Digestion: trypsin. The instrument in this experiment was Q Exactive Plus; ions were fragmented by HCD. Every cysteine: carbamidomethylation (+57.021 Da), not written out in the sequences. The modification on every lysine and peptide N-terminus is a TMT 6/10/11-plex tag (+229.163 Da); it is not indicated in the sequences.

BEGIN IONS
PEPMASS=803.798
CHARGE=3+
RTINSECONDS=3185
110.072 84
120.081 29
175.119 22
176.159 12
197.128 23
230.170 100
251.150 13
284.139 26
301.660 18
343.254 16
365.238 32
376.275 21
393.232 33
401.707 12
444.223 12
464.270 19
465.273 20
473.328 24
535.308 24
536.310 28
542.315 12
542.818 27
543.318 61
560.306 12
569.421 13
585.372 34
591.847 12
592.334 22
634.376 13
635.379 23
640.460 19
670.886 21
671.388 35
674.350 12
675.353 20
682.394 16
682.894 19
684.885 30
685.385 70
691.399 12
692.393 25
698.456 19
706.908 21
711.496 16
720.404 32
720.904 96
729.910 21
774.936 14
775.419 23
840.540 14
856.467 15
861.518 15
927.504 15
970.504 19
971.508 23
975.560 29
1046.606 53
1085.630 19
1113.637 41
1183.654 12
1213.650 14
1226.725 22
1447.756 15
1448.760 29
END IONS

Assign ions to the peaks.
m/z 175.119: y(1) +R
m/z 585.372: y(5)
m/z 698.456: y(6) +L
m/z 861.518: y(7) +Y
m/z 975.560: y(8) +N
m/z 1046.606: y(9) +A
m/z 1183.654: y(10) +H
m/z 592.334: y(10)^2+
m/z 343.254: b(1) +L
m/z 569.421: b(3) +LL
m/z 640.460: b(4) +A
m/z 711.496: b(5) +A
m/z 840.540: b(6) +E
m/z 1113.637: b(9) +TGD
m/z 1226.725: b(10) +L
m/z 682.394: b(11)^2+ +H
m/z 774.936: b(13)^2+ +AN
m/z 856.467: b(14)^2+ +Y
m/z 110.072: imm. H
m/z 230.170: tag ion
m/z 682.894: b(11)^2+ isotope

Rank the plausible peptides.
LLLAAETGDLHANYLPVITR
P(correct): 0.99
Close rivals: none found